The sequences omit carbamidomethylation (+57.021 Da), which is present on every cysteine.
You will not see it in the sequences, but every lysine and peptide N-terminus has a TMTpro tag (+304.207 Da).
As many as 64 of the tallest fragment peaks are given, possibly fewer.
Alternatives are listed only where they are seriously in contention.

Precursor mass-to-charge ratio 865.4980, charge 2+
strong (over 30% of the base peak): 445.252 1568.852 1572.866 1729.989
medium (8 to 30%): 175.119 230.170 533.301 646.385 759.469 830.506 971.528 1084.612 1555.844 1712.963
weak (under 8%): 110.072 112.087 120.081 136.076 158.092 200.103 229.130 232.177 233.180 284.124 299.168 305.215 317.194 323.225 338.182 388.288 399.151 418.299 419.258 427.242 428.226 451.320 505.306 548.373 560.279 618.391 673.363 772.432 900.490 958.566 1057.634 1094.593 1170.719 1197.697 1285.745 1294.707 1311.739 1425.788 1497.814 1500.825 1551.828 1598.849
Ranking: {"NNILAQVLDQAAR": "confident"}
Modifications: only the fixed ones
Formula: C68[13C]7H129N21[15N]2O23
Theoretical neutral mass: 1728.9807 Da
Precursor error: +0.4 ppm
Explained intensity: 58%
Bonds covered: 11 of 12
From protein: Programmed cell death protein 5 (PDCD5, A0A9F2W7U1)
Neutral mass: 1728.981 Da
Fragment matches: 112.09 Imm-R-NH3; 158.09 y1-NH3; 175.12 y1; 229.13 y2-NH3; 305.22 tag ion; 317.19 y3; 419.26 b1; 427.24 y4-H2O; 428.23 y4-NH3; 445.25 y4; 505.31 a2; 533.30 b2; 560.28 y5; 618.39 a3; 646.39 b3; 673.36 y6; 759.47 b4; 772.43 y7; 830.51 b5; 900.49 y8; 958.57 b6; 971.53 y9; 1057.63 b7; 1084.61 y10; 1170.72 b8; 1197.70 y11; 1285.75 b9; 1294.71 y12-NH3; 1311.74 y12; 1729.99 prec

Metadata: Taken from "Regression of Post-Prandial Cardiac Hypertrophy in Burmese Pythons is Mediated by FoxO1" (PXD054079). The sample is from Python bivittatus. Sample details: material: heart ventricle tissue; mixed: pooled feeding timepoints (TMT multiplex). Protease: trypsin. For these measurements the instrument was Q Exactive HF-X. These are deconvoluted peaks, so an ion of higher charge, the precursor included, can appear at its 1+ m/z.